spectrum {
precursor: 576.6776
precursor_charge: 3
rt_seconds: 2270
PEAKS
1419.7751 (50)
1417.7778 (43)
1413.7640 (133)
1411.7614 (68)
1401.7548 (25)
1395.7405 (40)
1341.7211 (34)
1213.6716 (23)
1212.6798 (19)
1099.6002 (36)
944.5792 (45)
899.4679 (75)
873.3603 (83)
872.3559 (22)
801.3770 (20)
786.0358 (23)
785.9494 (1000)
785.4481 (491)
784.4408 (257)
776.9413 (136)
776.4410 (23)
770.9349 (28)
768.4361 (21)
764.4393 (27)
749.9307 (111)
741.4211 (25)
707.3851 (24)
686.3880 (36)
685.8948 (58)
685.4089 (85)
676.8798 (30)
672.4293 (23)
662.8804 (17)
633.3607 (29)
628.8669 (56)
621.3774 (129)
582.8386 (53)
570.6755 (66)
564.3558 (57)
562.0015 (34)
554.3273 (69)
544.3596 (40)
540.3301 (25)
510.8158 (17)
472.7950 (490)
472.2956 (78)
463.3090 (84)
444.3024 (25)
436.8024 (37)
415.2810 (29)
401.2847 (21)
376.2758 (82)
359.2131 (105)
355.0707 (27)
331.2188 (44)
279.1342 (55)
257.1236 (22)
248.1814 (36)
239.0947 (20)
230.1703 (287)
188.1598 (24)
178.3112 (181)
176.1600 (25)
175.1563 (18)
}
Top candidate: (+229.16)-EIK(+229.16)DYGTSK(+229.16)
Probability correct: 0.99
Mods: a TMT 6/10/11-plex tag on the N-terminus, a TMT 6/10/11-plex tag on K3 and a TMT 6/10/11-plex tag on K9
Calculated mass: 1727.0074 Da
Mass error: +2.1 ppm
Bonds covered: 8 of 8
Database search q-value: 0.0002
Observed mass: 1727.011 Da
Residues whose order the peaks leave open: none
Fragment annotation:
230.1703	intact tag
331.2188	a_1
359.2131	b_1
376.2758	y_1
415.2810	b_3++
444.3024	a_2
463.3090	y_2
472.2956	b_2
472.7950	b_4++
554.3273	b_5++
564.3558	y_3
570.6755	precursor-H2O+++
582.8386	b_6++
621.3774	y_4
628.8669	y_7++
633.3607	b_7++
676.8798	b_8++
685.4089	y_8++
784.4408	y_5
899.4679	y_6
944.5792	b_4

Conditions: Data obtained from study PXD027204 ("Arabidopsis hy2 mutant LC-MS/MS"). Derived from Arabidopsis thaliana. The protease used was trypsin. The mass spectrometer used was Orbitrap Fusion Lumos, with HCD as the fragmentation method.